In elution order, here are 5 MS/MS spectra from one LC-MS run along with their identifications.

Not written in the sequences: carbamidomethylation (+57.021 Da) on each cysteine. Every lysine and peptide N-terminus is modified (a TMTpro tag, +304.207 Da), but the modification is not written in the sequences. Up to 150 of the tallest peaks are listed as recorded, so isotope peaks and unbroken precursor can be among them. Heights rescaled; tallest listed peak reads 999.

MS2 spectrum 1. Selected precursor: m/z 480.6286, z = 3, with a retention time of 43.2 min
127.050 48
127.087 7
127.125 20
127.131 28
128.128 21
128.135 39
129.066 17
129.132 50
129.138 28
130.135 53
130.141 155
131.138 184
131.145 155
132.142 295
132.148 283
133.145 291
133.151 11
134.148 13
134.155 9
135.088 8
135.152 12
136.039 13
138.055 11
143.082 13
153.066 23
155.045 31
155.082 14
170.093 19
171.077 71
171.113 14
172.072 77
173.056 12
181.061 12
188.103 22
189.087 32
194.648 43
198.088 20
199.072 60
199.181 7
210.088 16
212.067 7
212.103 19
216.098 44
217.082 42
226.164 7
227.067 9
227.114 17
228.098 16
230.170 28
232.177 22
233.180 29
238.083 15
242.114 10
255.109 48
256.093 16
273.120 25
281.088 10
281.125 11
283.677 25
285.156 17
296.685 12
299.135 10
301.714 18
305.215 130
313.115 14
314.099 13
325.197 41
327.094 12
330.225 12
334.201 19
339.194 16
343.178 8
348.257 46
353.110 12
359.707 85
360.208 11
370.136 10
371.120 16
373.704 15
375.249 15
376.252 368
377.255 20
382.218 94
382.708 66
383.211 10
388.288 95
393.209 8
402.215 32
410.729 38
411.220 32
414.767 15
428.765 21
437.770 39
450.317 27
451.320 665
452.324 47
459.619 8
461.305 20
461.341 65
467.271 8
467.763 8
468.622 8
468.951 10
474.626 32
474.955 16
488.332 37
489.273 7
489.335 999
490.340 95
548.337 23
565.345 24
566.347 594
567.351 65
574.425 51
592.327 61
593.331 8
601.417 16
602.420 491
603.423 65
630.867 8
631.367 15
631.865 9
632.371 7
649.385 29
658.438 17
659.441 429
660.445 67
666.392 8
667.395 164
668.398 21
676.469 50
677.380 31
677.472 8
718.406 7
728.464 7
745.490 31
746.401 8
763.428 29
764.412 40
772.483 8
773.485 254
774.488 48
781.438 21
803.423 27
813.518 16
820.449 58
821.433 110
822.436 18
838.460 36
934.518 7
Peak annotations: y1 +K (451.320), y1 2+ (226.164), y2 +D (566.347), y2 2+ (283.677), y3 +T (667.395), y3 2+ (334.201), y4 +N (781.438), y5 +G (838.460), b1 +A (376.252), b2 +L (489.335), b3 +L (602.420), b4 +G (659.441), b5 +N (773.485), y2-H2O (548.337), y3-H2O (649.385), y3-H2O 2+ (325.197), y4-H2O (763.428), y4-NH3 (764.412), y4-H2O 2+ (382.218), y4-NH3 2+ (382.708), y5-H2O (820.449), y5-NH3 (821.433), y5-H2O 2+ (410.729), y5-NH3 2+ (411.220), y6-NH3 (934.518), y6-H2O 2+ (467.271), y6-NH3 2+ (467.763), a1 (348.257), a2 (461.341), a3 (574.425), a5 (745.490), prec-H2O 3+ (474.626), internal-LG (171.113), internal-GN (172.072), internal-NT-CO (188.103), internal-TD-CO (189.087), internal-NT-H2O (198.088), internal-TD-H2O (199.072), internal-NT (216.098), internal-TD (217.082), internal-GNT-H2O (255.109), internal-GNT (273.120), internal-LGN (285.156), tag ion (305.215), reporter ion (127.125), reporter ion (127.131), reporter ion (128.128), reporter ion (128.135), reporter ion (129.132), reporter ion (129.138), reporter ion (130.135), reporter ion (130.141), reporter ion (131.138), reporter ion (131.145), reporter ion (132.142), reporter ion (132.148), reporter ion (133.145), reporter ion (133.151), reporter ion (134.148), reporter ion (134.155), reporter ion (135.152), b1 M+1 (377.255), y4-NH3 2+ M+1 (383.211), y1 M+1 (452.324), b2 M+1 (490.340), y2 M+1 (567.351), b3 M+1 (603.423), b4 M+1 (660.445), y3 M+1 (668.398), b5 M+1 (774.488), y5-NH3 M+1 (822.436)
Match: ALLGNTDK
Est. probability: 99%
Calculated mass: 1438.8641 Da
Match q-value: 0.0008
Species: Mus musculus
Observed mass: 1438.864 Da

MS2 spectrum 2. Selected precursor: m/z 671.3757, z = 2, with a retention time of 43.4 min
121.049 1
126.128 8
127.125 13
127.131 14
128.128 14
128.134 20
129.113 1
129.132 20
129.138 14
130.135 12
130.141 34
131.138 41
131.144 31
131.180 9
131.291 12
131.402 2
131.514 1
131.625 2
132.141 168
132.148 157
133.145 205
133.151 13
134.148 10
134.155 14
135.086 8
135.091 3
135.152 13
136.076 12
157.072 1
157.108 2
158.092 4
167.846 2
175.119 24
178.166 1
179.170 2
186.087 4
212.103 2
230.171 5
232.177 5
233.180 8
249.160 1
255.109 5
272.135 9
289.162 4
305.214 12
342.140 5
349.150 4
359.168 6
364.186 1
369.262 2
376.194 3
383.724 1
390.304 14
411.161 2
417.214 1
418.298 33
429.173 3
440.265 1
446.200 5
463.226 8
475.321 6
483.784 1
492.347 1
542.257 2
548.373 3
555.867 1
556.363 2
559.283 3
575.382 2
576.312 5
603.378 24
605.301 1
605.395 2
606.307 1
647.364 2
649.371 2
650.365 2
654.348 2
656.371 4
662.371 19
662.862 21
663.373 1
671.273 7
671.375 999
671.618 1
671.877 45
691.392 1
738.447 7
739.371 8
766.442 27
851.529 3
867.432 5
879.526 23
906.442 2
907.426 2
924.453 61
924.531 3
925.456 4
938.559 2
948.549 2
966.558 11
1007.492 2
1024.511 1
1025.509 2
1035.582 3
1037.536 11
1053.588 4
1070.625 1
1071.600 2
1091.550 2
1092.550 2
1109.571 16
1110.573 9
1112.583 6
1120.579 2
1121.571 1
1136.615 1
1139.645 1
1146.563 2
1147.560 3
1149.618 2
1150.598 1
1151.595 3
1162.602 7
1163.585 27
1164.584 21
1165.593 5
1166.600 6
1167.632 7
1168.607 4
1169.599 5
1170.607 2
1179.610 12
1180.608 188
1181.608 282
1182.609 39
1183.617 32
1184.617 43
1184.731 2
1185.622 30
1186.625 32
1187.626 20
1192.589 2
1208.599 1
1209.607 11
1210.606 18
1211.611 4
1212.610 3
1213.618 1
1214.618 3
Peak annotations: y1 +R (175.119), y2 +N (289.162), y3 +S (376.194), y4 +S (463.226), y5 +L (576.312), y6 +Y (739.371), y7 +Q (867.432), y8 +G (924.453), b1 +I (418.298), b2 +G (475.321), b3 +Q (603.378), b4 +Y (766.442), b5 +L (879.526), b6 +S (966.558), b7 +S (1053.588), b8 +N (1167.632), y1-H2O (157.108), y1-NH3 (158.092), y2-NH3 (272.135), y3-NH3 (359.168), y4-NH3 (446.200), y5-NH3 (559.283), y8-H2O (906.442), y8-NH3 (907.426), b6-H2O (948.549), b7-H2O (1035.582), b8-H2O (1149.618), b8-NH3 (1150.598), a1 (390.304), a3 (575.382), a4 (738.447), a5 (851.529), a6 (938.559), a8 (1139.645), prec-H2O 2+ (662.371), prec-NH3 2+ (662.862), prec 2+ (671.375), internal-GQY (349.150), internal-YLS (364.186), Imm-R (129.113), Imm-Y (136.076), tag ion (305.214), reporter ion (126.128), reporter ion (127.125), reporter ion (127.131), reporter ion (128.128), reporter ion (128.134), reporter ion (129.132), reporter ion (129.138), reporter ion (130.135), reporter ion (130.141), reporter ion (131.138), reporter ion (131.144), reporter ion (132.141), reporter ion (132.148), reporter ion (133.145), reporter ion (133.151), reporter ion (134.148), reporter ion (134.155), reporter ion (135.152), prec 2+ M+1 (671.877), y8 M+1 (925.456)
Match: IGQYLSSNR
Est. probability: 99%
Calculated mass: 1340.7373 Da
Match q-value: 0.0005
Species: Mus musculus
Observed mass: 1340.737 Da

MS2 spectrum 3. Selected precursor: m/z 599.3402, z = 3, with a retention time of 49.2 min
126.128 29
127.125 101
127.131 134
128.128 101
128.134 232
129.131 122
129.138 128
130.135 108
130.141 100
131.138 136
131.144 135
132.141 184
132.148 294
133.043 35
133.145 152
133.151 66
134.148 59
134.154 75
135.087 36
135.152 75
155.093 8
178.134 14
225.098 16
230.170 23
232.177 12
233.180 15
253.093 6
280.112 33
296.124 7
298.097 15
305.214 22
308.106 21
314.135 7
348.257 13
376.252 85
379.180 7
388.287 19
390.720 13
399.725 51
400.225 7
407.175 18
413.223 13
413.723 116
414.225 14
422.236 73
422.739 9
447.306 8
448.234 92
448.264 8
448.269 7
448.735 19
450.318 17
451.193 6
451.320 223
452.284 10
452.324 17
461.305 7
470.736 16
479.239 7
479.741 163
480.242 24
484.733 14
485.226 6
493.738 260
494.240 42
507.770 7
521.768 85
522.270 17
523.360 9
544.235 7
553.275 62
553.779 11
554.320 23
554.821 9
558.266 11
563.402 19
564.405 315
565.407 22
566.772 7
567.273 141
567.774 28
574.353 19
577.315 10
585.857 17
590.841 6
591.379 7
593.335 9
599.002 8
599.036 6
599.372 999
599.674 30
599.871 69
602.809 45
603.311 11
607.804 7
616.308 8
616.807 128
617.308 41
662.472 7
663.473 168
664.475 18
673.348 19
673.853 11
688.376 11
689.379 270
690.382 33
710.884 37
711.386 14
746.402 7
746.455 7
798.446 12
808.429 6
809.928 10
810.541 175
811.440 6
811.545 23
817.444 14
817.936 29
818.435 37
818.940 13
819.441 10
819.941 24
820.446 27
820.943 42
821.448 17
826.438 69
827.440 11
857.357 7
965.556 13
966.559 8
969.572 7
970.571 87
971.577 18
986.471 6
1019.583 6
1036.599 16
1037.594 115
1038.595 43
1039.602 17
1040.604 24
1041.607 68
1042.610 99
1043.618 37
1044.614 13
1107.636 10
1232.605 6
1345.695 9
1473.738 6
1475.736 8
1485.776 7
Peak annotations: y1 +K (451.320), y2 +L (564.405), y3 +V (663.473), y4 +F (810.541), y5 +C (970.571), y6 +H (1107.636), y6 2+ (554.320), y9 2+ +PTD (710.884), b1 +A (376.252), b3 +PT (574.353), b4 +D (689.379), b5 +H (826.438), b5 2+ (413.723), b6 +C (986.471), b6 2+ (493.738), b7 2+ +F (567.273), b8 +V (1232.605), b8 2+ (616.807), b9 +L (1345.695), b9 2+ (673.348), b5-H2O (808.429), b6-H2O 2+ (484.733), b7-H2O 2+ (558.266), b8-H2O 2+ (607.804), a1 (348.257), a5 (798.446), prec-H2O 3+ (593.335), internal-DH-CO (225.098), internal-DH (253.093), internal-CF-CO (280.112), internal-PTD-H2O (296.124), internal-HC (298.097), internal-CF (308.106), internal-PTD (314.135), internal-CFV (407.175), internal-PTDH (451.193), internal-HCFV (544.235), Imm-C(cam) (133.043), tag ion (305.214), reporter ion (126.128), reporter ion (127.125), reporter ion (127.131), reporter ion (128.128), reporter ion (128.134), reporter ion (129.131), reporter ion (129.138), reporter ion (130.135), reporter ion (130.141), reporter ion (131.138), reporter ion (131.144), reporter ion (132.141), reporter ion (132.148), reporter ion (133.145), reporter ion (133.151), reporter ion (134.148), reporter ion (134.154), reporter ion (135.152), b5 2+ M+1 (414.225), y1 M+1 (452.324), b6 2+ M+1 (494.240), y6 2+ M+1 (554.821), y2 M+1 (565.407), b7 2+ M+1 (567.774), b8 2+ M+1 (617.308), y3 M+1 (664.475), b9 2+ M+1 (673.853), b4 M+1 (690.382), y9 2+ M+1 (711.386), y4 M+1 (811.545), b5 M+1 (827.440), y5 M+1 (971.577)
Match: APTDHCFVLK
Est. probability: 99%
Calculated mass: 1794.9948 Da
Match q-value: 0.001
Species: Mus musculus
Observed mass: 1794.999 Da

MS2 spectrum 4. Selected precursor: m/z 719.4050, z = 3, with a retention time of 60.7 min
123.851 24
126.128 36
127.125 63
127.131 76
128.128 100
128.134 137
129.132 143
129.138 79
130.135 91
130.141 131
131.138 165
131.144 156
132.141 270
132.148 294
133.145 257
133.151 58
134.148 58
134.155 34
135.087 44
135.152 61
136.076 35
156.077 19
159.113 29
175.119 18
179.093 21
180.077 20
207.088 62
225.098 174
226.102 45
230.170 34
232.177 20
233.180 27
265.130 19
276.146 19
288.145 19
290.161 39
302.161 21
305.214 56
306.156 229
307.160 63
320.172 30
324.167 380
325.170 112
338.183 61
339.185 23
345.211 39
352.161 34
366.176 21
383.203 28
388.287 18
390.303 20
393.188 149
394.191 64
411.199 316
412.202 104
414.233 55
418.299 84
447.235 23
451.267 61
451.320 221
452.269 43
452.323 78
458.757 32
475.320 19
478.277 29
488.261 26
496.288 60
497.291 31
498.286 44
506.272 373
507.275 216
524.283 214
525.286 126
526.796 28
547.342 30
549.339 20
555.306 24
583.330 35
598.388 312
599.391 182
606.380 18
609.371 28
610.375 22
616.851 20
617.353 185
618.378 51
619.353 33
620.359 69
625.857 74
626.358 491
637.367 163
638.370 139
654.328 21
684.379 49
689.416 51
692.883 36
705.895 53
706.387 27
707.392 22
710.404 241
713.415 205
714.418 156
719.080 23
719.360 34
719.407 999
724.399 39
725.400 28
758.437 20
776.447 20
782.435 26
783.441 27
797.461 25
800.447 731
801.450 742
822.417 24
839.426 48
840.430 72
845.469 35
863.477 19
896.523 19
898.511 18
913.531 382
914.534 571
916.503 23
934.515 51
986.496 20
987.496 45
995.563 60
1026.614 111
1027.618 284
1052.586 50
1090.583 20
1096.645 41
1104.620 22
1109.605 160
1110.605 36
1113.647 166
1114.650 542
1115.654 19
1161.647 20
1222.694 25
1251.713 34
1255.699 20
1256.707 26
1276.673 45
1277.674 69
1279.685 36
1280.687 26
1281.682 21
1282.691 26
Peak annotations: y1 +R (175.119), y5 (583.330), y6 +T (684.379), y7 +L (797.461), y8 +T (898.511), y9 +P (995.563), y9 2+ (498.286), y10 +G (1052.586), y10 2+ (526.796), y11 +G (1109.605), y11 2+ (555.306), y12 +L (1222.694), b1 +L (418.299), b2 +E (547.342), b3 +A (618.378), b4 +A (689.416), b5 +S (776.447), b6 +S (863.477), b7 +A (934.515), b9 +LG (1104.620), b10 +G (1161.647), b5-H2O (758.437), b6-H2O (845.469), b7-H2O (916.503), a1 (390.303), prec 3+ (719.407), tag ion (305.214), reporter ion (126.128), reporter ion (127.125), reporter ion (127.131), reporter ion (128.128), reporter ion (128.134), reporter ion (129.132), reporter ion (129.138), reporter ion (130.135), reporter ion (130.141), reporter ion (131.138), reporter ion (131.144), reporter ion (132.141), reporter ion (132.148), reporter ion (133.145), reporter ion (133.151), reporter ion (134.148), reporter ion (134.155), reporter ion (135.152), y11 M+1 (1110.605)
Match: LEAASSALGGPTLTHAVTR
Est. probability: 90%
Calculated mass: 2155.1922 Da
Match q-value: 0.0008
Species: Mus musculus
Observed mass: 2155.193 Da

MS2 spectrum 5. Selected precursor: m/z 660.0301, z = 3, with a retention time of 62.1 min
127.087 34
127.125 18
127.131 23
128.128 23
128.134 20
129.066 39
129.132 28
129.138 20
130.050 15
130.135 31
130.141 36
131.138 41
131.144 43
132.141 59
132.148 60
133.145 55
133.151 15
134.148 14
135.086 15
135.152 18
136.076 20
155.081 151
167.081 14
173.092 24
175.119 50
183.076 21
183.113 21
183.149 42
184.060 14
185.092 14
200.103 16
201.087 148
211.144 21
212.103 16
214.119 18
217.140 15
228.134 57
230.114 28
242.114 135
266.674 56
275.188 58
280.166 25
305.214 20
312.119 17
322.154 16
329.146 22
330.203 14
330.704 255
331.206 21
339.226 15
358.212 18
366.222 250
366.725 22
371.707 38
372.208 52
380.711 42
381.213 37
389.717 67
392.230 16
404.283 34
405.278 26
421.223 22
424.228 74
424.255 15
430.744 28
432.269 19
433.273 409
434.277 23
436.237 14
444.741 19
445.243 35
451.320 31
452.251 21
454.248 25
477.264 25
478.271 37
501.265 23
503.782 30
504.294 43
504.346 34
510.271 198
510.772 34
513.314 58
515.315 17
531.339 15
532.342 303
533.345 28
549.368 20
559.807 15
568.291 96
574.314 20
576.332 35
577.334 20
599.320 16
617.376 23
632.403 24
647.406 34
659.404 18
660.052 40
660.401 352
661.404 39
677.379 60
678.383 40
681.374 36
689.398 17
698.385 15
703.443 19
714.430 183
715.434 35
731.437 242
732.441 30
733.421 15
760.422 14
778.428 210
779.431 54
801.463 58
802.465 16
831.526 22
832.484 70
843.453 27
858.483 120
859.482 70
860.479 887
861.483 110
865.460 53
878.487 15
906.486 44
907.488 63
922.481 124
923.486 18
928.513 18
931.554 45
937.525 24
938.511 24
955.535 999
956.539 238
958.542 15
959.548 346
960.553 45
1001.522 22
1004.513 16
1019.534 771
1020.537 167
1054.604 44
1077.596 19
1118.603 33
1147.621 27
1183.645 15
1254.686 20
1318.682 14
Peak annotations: y1 +R (175.119), y2 +M(ox) (322.154), y3 +V (421.223), y4 +F (568.291), y5 +I (681.374), y6 +P (778.428), y6 2+ (389.717), y7 +S (865.460), y8 +G (922.481), y9 +P (1019.534), y9 2+ (510.271), y10 +V (1118.603), y10 2+ (559.807), y12 +AE (1318.682), b1 +Q (433.273), b2 +V (532.342), b4 +QA (731.437), b5 +E (860.479), b6 +V (959.548), y4-CH4SO (504.294), y5-CH4SO (617.376), y6-CH4SO (714.430), y7-CH4SO (801.463), y7-H2O 2+ (424.228), y8-CH4SO (858.483), y9-CH4SO (955.535), y9-H2O (1001.522), y9-CH4SO 2+ (478.271), y9-H2O 2+ (501.265), y10-CH4SO (1054.604), y11-CH4SO (1183.645), y12-CH4SO (1254.686), b2-NH3 (515.315), b5-NH3 (843.453), a1 (405.278), a2 (504.346), a3 (632.403), a4 (703.443), a5 (832.484), a6 (931.554), internal-PG-CO (127.087), internal-PG (155.081), internal-SP-H2O (167.081), internal-AE-CO (173.092), internal-AE-H2O (183.076), internal-PI-CO (183.149), internal-SP (185.092), internal-QA (200.103), internal-AE (201.087), internal-PI (211.144), internal-VQ (228.134), internal-PGS (242.114), internal-QAE (329.146), internal-PIF (358.212), internal-SPIF (445.243), internal-PGSPI (452.251), internal-PGSPIF (599.320), tag ion (305.214), reporter ion (127.125), reporter ion (127.131), reporter ion (128.128), reporter ion (128.134), reporter ion (129.132), reporter ion (129.138), reporter ion (130.135), reporter ion (130.141), reporter ion (131.138), reporter ion (131.144), reporter ion (132.141), reporter ion (132.148), reporter ion (133.145), reporter ion (133.151), reporter ion (134.148), reporter ion (135.152), b1 M+1 (434.277), y9 2+ M+1 (510.772), b2 M+1 (533.345), y6-CH4SO M+1 (715.434), b4 M+1 (732.441), y6 M+1 (779.431), y7-CH4SO M+1 (802.465), y8-CH4SO M+1 (859.482), b5 M+1 (861.483), y8 M+1 (923.486), y9-CH4SO M+1 (956.539), b6 M+1 (960.553), y9 M+1 (1020.537)
Match: QVQAEVPGSPIFVM(ox)R
Est. probability: 99%
Calculated mass: 1977.0678 Da
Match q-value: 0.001
Species: Mus musculus
Observed mass: 1977.068 Da

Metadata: Organism of origin: Mus musculus. Sample conditions: extract: streptavidin-enriched biotinylated proteins; fraction: fraction 8. enzyme=trypsin. How were the ions fragmented? By HCD.